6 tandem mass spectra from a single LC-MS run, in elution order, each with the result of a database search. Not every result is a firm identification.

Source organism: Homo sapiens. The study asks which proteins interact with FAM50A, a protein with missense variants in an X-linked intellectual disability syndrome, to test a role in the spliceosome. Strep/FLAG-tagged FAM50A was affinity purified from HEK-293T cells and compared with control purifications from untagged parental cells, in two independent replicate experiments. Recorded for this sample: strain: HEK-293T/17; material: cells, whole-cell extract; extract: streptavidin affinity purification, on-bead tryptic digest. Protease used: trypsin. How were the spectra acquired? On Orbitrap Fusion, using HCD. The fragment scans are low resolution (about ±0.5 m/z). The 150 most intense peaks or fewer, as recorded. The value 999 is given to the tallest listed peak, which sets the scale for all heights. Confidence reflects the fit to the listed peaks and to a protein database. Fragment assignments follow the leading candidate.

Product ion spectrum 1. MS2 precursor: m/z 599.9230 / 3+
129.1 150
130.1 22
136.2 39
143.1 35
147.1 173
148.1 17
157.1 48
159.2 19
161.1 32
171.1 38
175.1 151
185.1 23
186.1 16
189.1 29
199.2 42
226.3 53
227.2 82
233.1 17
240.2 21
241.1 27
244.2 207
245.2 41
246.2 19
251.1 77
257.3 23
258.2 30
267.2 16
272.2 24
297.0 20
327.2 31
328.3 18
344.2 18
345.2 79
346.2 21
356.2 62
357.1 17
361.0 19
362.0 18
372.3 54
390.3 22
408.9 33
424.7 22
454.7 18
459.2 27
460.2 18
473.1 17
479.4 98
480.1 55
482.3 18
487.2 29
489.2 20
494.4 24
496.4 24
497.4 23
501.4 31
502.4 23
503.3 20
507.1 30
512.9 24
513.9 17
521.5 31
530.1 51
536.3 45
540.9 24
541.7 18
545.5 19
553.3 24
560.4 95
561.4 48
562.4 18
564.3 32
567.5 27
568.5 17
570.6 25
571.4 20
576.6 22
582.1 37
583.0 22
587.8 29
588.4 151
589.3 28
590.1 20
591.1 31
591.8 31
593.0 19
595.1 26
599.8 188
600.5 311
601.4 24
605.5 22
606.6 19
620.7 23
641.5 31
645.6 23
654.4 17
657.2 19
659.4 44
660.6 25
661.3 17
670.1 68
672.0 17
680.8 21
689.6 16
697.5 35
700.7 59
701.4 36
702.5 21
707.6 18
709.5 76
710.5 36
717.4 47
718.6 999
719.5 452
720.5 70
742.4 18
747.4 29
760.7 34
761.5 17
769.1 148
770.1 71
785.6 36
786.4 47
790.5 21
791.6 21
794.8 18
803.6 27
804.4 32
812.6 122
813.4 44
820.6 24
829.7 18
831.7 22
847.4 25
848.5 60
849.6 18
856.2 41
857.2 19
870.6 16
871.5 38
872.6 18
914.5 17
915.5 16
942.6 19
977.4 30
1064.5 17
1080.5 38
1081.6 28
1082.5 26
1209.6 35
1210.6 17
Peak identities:
  147.1 y1 +K
  244.2 y2 +P
  372.3 y3 +K
  501.4 y4 +E
  588.4 y5 +S
  848.5 y7 +EM
  977.4 y8 +E
  1080.5 y9 +C
  1209.6 y10 +E
  718.6 y12++ +PE
  479.4 y12+++
  812.6 y14++ +ST
  175.1 b2 +SS
  129.1 y1-H2O
  227.2 y2-NH3
  769.1 y13++ or b14-H2O++
  849.6 y7 13C
  1081.6 y9 13C
Sequences that fit:
  SSSTPEECEEMSEKPK 0.90
Taxon: Homo sapiens

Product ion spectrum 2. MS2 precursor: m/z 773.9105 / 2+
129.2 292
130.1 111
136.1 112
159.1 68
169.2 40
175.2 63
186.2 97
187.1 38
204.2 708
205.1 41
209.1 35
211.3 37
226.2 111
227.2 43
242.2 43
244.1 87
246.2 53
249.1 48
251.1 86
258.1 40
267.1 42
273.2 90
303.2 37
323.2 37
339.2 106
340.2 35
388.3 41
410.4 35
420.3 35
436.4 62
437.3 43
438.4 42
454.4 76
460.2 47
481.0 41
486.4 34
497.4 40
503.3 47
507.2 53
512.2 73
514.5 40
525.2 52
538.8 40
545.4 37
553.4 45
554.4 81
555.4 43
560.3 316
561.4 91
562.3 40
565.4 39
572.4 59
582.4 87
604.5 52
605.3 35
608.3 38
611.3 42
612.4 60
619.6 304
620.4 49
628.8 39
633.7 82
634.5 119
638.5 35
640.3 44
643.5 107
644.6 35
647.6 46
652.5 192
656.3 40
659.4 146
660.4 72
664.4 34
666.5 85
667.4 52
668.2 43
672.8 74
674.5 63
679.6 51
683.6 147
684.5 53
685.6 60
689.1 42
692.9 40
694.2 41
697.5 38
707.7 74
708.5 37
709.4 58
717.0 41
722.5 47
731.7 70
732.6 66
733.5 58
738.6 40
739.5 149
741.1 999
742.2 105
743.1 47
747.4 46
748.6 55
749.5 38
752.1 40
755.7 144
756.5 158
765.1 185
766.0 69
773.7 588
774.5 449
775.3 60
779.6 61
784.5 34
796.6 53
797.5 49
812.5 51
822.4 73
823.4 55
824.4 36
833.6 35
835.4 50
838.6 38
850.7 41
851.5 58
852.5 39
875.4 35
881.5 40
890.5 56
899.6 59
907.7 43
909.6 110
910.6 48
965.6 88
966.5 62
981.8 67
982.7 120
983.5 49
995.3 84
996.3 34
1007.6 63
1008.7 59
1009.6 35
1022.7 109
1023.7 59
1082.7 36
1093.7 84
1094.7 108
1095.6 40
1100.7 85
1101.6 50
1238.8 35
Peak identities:
  204.2 y2 +GK
  339.2 y3 +C[+31.9898]
  525.2 y5 +AD
  638.5 y6 +I
  965.6 y9 +DVI
  652.5 y12++ +PLK
  244.1 b2 +DK
  582.4 b5 +PLK
  697.5 b6 +D
  796.6 b7 +V
  909.6 b8 +I
  1022.7 b9 +I
  129.2 y1-H2O
  186.2 y2-H2O
  643.5 y12-H2O++
  226.2 b2-H2O
  323.2 b3-H2O
  565.4 b5-NH3
  779.6 b7-NH3
  554.4 a5
  1093.7 y10 or b10
  765.1 precursor-H2O++
  910.6 b8 13C
  966.5 y9 13C
  1023.7 b9 13C
Sequences that fit:
  DKPLKDVIIADC[+31.9898]GK 0.40
  something else 0.60

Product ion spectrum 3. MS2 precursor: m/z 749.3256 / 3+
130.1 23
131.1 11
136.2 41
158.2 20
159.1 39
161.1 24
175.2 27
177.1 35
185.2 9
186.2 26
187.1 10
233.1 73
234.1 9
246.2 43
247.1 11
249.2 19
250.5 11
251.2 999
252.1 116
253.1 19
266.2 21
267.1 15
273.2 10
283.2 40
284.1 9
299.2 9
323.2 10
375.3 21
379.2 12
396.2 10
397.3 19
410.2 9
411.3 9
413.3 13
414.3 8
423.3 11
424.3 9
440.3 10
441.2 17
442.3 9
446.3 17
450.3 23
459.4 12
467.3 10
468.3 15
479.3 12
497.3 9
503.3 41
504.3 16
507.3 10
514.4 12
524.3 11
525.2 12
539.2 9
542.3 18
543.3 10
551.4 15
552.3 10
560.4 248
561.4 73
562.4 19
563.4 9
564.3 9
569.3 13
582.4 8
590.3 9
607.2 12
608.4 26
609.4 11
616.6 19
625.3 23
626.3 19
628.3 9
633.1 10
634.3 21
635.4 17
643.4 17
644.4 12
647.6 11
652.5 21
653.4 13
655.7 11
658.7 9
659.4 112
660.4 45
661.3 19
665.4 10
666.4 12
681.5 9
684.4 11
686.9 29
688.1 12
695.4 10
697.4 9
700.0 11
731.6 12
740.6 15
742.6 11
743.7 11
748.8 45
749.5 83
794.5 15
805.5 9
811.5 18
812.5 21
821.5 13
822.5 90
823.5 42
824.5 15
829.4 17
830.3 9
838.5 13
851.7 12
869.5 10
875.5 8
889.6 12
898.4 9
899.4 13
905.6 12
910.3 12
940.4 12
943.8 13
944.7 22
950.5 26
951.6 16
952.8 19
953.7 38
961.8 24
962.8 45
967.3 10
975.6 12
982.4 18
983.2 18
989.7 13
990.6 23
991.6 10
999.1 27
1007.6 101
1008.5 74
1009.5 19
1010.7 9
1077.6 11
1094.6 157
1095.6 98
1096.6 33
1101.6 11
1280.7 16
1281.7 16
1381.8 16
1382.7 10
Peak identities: none made
Sequences that fit: unassigned

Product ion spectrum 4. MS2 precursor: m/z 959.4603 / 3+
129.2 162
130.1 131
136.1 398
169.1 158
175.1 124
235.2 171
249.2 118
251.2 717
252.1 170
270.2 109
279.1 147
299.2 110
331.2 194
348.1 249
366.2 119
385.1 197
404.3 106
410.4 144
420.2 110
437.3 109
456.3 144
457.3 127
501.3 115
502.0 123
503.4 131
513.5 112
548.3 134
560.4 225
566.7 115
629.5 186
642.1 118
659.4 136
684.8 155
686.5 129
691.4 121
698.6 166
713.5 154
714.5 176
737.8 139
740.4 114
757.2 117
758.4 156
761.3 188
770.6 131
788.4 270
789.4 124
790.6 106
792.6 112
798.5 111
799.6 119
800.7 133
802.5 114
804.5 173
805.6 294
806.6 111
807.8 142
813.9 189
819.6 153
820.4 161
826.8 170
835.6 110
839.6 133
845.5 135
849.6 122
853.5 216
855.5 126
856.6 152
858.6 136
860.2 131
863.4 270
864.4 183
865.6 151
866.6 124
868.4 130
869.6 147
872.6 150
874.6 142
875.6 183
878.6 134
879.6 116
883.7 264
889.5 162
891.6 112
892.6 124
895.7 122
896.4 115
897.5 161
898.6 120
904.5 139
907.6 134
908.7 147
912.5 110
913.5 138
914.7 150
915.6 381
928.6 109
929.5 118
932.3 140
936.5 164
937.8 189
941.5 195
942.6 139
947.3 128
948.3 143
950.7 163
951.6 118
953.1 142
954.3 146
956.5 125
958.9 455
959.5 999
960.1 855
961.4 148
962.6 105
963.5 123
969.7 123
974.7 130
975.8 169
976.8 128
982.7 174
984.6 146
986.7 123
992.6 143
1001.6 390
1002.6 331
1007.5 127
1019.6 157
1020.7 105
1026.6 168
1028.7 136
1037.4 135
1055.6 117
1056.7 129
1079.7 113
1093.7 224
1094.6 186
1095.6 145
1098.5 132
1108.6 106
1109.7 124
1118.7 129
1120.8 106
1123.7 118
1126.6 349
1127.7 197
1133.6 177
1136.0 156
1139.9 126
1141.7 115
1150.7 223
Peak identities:
  348.1 y3 +NSK
  548.3 y5 +SI
  904.5 y8 +NNQ
  1001.6 y9 +P
  913.5 b11
  1026.6 b12 +I
  872.6 b19++
  986.7 b21++ +MP
  863.4 b19-H2O++
Sequences that fit:
  GPVGSGSSGINIQCSTIGQMPNNQSINSK picked at isotope +1 0.60
  something else 0.40

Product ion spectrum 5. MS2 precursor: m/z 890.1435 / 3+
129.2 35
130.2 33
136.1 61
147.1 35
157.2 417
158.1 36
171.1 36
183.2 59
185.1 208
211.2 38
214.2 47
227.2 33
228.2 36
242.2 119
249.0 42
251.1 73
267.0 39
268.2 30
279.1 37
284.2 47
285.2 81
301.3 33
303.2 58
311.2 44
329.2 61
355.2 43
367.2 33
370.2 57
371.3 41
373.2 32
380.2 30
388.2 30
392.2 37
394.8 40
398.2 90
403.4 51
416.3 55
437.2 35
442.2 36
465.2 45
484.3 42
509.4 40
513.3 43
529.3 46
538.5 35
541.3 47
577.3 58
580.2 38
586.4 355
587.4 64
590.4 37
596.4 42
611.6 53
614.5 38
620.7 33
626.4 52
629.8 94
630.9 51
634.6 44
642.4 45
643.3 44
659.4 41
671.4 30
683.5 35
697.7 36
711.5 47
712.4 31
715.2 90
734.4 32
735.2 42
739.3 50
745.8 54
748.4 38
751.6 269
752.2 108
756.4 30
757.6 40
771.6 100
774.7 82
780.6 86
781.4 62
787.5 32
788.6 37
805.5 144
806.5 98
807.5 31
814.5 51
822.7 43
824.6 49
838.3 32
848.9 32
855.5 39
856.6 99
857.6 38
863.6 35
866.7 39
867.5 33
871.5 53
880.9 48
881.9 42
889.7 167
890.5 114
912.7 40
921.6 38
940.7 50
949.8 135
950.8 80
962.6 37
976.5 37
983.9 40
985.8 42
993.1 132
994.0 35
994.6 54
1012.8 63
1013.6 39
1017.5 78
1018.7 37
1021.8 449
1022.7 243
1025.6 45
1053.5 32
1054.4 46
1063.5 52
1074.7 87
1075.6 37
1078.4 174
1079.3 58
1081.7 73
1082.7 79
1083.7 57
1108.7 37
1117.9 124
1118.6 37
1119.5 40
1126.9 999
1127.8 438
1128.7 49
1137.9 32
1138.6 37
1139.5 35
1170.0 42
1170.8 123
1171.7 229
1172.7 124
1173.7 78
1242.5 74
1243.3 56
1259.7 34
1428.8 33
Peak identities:
  147.1 y1 +K
  734.4 y6
  1259.7 y12
  715.2 y14++ +GL
  949.8 y19++
  1021.8 y21++ +GS
  1078.4 y22++ +L
  1126.9 y23++ +P
  1170.8 y24++ +S
  185.1 b2 +AI
  242.2 b3 +G
  329.2 b4 +S
  416.3 b5 +S
  513.3 b6 +P
  626.4 b7 +L
  683.5 b8 +G
  805.5 b18++
  398.2 b5-H2O
  157.2 a2
  214.2 a3
  752.2 y23+++ or b9-H2O
Sequences that fit:
  AIGSSPLGSGEGLLGLSP(+15.99)GPNGHSHLLK 0.50
  AIGSSPLGSGEGLLGLSPGPNGH(+15.99)SHLLK 0.10
  AIGSSPLGSGEGLLGLSPGPNGHSH(+15.99)LLK 0.10
  something else 0.30

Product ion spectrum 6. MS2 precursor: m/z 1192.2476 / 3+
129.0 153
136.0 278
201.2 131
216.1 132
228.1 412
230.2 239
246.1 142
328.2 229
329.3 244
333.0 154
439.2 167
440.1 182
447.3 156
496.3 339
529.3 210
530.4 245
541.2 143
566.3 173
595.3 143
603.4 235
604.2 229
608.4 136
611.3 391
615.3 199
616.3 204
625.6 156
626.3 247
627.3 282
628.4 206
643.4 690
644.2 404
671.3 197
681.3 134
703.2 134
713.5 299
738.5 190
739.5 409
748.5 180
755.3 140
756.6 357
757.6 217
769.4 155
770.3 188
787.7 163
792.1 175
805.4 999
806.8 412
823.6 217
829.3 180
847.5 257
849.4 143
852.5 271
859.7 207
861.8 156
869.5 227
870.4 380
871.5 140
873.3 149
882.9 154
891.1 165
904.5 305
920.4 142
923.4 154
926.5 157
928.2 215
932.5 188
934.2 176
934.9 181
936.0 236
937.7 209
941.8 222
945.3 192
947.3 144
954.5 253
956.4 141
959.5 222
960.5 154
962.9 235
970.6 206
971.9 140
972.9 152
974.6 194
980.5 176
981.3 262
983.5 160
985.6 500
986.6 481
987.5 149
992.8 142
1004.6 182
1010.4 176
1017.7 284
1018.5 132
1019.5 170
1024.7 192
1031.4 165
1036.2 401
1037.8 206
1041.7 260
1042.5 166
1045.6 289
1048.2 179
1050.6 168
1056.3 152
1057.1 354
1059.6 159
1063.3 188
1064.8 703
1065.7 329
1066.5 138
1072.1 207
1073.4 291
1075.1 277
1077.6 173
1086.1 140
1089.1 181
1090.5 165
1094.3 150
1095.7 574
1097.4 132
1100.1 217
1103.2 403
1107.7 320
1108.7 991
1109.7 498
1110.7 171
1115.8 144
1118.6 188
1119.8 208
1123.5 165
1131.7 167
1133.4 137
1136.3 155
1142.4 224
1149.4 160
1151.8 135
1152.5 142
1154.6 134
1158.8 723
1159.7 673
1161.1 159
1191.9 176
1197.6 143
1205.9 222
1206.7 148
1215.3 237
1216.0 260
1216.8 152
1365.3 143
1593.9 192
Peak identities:
  611.3 y5
  739.5 y6 +Q
  1077.6 y19++
  805.4 y21+++ +MK
  1075.1 b18++
  1103.2 b19++ +G
  496.3 y4-H2O
  136.0 imm(Y)
Sequences that fit:
  YNNRCLDGQPMKCNLHM[+15.9949]NGNVITSDQPILLR picked at isotope +1 0.35
  YNNRCLDGQPM[+15.9949]KCNLHMNGNVITSDQPILLR picked at isotope +1 0.25
  something else 0.40